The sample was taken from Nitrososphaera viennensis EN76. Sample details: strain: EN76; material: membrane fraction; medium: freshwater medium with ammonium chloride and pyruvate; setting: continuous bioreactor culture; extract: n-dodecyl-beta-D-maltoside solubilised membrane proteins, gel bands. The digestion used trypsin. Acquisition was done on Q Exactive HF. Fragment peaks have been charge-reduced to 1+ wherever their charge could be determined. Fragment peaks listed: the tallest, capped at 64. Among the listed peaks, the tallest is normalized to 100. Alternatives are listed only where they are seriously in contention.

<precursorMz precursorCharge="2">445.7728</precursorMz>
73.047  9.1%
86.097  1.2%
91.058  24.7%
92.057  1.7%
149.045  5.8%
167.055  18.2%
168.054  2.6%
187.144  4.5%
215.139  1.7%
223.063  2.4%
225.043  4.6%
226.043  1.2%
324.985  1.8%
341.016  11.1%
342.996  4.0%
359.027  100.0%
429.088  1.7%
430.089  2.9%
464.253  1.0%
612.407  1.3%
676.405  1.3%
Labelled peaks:
- imm(L/I), 86.097
- a2, 187.144
- b2, 215.139
- y4, 464.253
- y6-CH4SO, 612.407
- y6, 676.405
Match: TLVILM(+15.99)GK
P(correct): 0.90
Modified residues: oxidation on M6; Calculated mass: 889.5307 Da; Error: +0.4 ppm; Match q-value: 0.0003; Source protein: 1,4-dihydroxy-2-naphthoate octaprenyltransferase (menA, A0A060HDM2); Residues: 205-212; Species: Nitrososphaera viennensis; Measured neutral mass: 889.531 Da; Stretches of unproven order: T1-L2, V3-I4, L5-K8